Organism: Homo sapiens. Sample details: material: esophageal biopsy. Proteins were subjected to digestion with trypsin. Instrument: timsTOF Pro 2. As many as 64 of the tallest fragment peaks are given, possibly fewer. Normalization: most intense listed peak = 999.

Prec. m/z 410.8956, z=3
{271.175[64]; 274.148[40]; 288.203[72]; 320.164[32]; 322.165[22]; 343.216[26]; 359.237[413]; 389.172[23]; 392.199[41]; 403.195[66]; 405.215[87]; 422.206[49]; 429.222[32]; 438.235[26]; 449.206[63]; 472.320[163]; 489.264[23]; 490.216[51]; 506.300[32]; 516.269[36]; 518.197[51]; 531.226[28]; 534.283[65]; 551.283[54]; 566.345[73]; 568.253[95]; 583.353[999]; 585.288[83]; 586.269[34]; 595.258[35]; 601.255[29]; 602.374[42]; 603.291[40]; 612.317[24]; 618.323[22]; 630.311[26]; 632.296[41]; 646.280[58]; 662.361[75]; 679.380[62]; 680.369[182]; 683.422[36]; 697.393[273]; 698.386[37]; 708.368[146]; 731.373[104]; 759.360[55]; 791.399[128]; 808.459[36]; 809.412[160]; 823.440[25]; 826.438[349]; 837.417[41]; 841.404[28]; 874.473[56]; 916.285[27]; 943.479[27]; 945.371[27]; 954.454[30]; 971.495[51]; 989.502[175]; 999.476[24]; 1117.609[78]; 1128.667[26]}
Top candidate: LKYENE[-18.0106]LALR
P(correct): 90%
Next best: none in contention
Precursor error: -9.6 ppm
Matched intensity: 62%
Bonds covered: 8 of 9
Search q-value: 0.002
Precursor neutral mass: 1229.665 Da
Fragment matches: y2 +LR = 288.20; y3 +A = 359.24; y4 +L = 472.32; y5 +E[-18.0106] = 583.35; y6 +N = 697.39; y7 +E = 826.44; y8 +Y = 989.50; y9 +K = 1117.61; b4 = 534.28; b6 +NE[-18.0106] = 759.36; b8 +LA = 943.48; y2-NH3 = 271.18; y6-H2O = 679.38; y6-NH3 = 680.37; y7-NH3 = 809.41; y7-NH3^2+ = 405.22; y8-H2O = 971.50; b4-H2O = 516.27; b5-H2O = 630.31